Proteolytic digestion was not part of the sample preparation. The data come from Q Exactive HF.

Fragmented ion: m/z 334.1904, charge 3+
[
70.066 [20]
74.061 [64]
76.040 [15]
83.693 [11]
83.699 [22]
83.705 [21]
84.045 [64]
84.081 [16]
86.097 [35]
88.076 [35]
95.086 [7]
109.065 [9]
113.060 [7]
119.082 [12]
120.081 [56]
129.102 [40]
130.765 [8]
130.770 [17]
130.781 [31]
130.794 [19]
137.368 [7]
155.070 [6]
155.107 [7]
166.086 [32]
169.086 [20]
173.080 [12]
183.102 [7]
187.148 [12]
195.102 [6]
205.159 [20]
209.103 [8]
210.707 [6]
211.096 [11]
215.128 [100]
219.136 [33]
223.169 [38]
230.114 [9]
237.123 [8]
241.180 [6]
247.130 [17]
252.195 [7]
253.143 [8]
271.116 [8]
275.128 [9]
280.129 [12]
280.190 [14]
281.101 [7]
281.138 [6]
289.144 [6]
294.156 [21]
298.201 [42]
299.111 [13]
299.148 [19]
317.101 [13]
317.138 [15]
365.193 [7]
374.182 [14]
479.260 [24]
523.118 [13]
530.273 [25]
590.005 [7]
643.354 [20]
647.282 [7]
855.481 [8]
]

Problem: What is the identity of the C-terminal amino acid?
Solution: Phenylalanine, i.e. F.

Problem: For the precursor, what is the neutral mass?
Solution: 999.549 Da, calculated as (m/z − 1.00728) × 3.

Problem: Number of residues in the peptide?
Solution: Its length is 9 residues.

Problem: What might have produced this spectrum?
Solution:
* TQKIGVHAF: almost certain, 99%

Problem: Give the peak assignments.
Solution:
- 74.061: a1
- 84.045: imm(Q-17)
- 84.081: imm(K-17)
- 86.097: imm(L/I)
- 120.081: imm(F)
- 166.086: y1
- 230.114: b2
- 237.123: y2
- 294.156: internal-GVH
- 365.193: internal-GVHA
- 374.182: y3
- 530.273: y5
- 643.354: y6

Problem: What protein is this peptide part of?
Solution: Ubiquitin-like protein ISG15 (ISG15, P05161), residues 33 to 41.

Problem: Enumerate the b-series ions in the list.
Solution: b2.

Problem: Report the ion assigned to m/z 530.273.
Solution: The ion y5 accounts for m/z 530.273: the last 5 residues (GVHAF), charge 1+.

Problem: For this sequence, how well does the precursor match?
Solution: Calculation gives m/z 334.1907, hence an error of -0.8 ppm.